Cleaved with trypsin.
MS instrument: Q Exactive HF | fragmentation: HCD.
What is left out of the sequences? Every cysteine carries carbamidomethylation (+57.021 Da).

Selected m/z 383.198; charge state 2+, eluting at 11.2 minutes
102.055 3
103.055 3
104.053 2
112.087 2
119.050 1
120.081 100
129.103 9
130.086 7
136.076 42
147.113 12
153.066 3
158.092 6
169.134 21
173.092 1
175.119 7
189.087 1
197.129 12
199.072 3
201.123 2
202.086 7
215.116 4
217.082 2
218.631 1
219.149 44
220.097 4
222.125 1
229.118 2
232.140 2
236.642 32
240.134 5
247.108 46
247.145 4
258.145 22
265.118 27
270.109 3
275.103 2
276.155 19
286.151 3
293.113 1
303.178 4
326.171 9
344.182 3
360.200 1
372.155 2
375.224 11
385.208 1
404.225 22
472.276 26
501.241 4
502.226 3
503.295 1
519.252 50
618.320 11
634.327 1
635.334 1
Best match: FVDTAGR [99%]
Mods: none
Formula: C33H52N10O11
Monoisotopic mass: 764.3817 Da
Bonds covered: 6 of 6
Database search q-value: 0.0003
Measured neutral mass: 764.381 Da
Residues whose order the peaks leave open: none
Fragment assignments: 175.119: y1, 232.140: y2, 303.178: y3, 404.225: y4, 519.252: y5, 618.320: y6, 247.145: b2, 158.092: y1-NH3, 215.116: y2-NH3, 286.151: y3-NH3, 501.241: y5-H2O, 502.226: y5-NH3, 219.149: a2, 173.092: int TA, 189.087: int DT-CO, 199.072: int DT-H2O, 217.082: int DT, 112.087: imm(R-NH3), 120.081: imm(F)